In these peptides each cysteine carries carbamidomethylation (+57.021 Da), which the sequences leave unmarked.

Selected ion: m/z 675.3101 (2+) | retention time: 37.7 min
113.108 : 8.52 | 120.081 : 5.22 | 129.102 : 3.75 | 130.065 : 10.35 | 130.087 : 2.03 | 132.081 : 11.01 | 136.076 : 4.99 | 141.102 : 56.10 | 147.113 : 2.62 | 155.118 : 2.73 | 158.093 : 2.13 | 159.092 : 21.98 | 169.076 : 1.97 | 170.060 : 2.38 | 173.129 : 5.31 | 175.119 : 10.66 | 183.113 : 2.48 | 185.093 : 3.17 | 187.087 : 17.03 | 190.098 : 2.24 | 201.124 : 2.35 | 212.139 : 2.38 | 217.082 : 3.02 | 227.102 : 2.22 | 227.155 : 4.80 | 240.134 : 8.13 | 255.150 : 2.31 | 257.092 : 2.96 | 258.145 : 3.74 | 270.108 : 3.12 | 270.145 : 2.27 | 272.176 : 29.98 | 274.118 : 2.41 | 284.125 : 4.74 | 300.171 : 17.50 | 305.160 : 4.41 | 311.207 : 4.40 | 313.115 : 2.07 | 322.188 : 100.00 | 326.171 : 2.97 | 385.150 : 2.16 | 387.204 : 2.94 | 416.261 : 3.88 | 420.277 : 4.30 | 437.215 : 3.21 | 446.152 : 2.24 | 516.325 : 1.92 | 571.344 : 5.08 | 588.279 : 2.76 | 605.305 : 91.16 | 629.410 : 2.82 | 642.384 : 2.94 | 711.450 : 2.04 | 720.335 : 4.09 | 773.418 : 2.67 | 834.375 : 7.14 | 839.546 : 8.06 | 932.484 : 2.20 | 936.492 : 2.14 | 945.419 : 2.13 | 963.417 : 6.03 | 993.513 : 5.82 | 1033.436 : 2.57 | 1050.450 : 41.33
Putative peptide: IWSENDPADFR
Confidence in the match: 0.98
Chemical formula: C60H84N16O20 | Precursor mass error: +0.6 ppm | Bonds covered: 8 of 10 | Protein: Interleukin-4 receptor subunit alpha (IL4R, P24394) | Measured neutral mass: 1348.606 Da | Residues the ladder does not order: I1-W2, P7-A8
Labelled peaks: y1 at 175.12, y2 at 322.19, y3 at 437.22, y5 at 605.31, y6 at 720.34, y7 at 834.38, y8 at 963.42, y9 at 1050.45, b2 at 300.17, b3 at 387.20, y1-NH3 at 158.09, y2-NH3 at 305.16, y5-NH3 at 588.28, a2 at 272.18, internal SE at 217.08, internal WS at 274.12, internal DPA at 284.13, internal SEND at 446.15, Imm-F at 120.08, Imm-W at 159.09

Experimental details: Sample: Homo sapiens. Which fragmentation method? HCD.